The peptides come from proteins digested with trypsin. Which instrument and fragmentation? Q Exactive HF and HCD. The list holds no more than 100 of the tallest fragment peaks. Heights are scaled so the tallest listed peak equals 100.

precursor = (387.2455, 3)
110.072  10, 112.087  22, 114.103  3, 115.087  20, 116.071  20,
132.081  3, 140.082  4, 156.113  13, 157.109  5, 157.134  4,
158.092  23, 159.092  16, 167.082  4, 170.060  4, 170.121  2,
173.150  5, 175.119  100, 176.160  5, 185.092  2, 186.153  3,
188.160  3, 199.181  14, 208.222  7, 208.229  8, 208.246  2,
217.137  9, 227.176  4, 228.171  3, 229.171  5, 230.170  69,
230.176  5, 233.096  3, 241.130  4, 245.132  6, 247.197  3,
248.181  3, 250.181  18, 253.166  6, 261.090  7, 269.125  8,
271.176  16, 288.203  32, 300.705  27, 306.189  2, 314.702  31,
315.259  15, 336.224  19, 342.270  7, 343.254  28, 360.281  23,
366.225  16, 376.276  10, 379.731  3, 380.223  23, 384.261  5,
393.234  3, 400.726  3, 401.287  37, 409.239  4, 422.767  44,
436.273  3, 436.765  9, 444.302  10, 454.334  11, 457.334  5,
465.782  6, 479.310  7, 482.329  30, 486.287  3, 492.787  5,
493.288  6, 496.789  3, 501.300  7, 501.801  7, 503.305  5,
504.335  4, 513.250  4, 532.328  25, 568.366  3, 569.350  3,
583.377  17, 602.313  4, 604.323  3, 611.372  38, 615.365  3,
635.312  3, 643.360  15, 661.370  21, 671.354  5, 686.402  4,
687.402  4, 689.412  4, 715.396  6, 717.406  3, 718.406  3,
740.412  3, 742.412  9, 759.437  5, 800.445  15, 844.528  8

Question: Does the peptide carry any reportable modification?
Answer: Yes, the peptide has a TMT 6/10/11-plex tag on the N-terminus.

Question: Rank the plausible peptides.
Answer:
1. [TMT6plex]-LREMLIR (very high, 99%)

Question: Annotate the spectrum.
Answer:
- R-NH3 immonium, 112.09
- y1-H2O, 157.11
- y1-NH3, 158.09
- y1, 175.12
- int(LI-CO), 199.18
- int(ML-CO), 217.14
- int(LI), 227.18
- tag ion, 230.17
- int(EM-CO), 233.10
- int(ML), 245.13
- b2²⁺, 250.18
- int(EM), 261.09
- y2-NH3, 271.18
- y2, 288.20
- b3-NH3²⁺, 306.19
- b3²⁺, 314.70
- a1, 315.26
- b1, 343.25
- b4²⁺, 380.22
- y3-NH3, 384.26
- y6-NH3²⁺, 400.73
- y3, 401.29
- y6²⁺, 409.24
- b5²⁺, 436.77
- b2-NH3, 482.33
- y4, 532.33
- b3-NH3, 611.37
- y5-H2O, 643.36
- y5, 661.37
- b4-NH3, 742.41
- b4, 759.44
- y6-NH3, 800.45

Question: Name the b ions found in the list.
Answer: b1, b2, b3, b4 and b5.

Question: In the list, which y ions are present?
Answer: y1, y2, y3, y4, y5 and y6.